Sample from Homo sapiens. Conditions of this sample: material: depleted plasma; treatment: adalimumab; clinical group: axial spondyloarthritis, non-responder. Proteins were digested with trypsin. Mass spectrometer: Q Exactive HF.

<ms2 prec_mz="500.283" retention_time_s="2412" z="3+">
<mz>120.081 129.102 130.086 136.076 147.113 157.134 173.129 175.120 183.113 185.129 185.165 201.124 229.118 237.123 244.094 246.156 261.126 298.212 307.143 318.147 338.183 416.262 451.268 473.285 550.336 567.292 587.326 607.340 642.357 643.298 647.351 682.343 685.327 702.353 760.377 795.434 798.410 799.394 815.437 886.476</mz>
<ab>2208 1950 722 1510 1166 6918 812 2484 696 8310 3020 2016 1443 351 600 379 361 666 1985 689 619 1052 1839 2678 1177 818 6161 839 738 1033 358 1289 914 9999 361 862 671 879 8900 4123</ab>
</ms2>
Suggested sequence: KTIYTPGSTVLYR
Confidence: 90%
Could also be: nothing close
PTMs: none
Matched intensity: 10%
Backbone bonds with an ion: 5 of 12
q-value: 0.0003
Precursor neutral mass: 1497.827 Da
Fragment annotation: imm Y 136.076, y1 175.120, y2 338.183, y3 451.268, y4 550.336, y7 795.434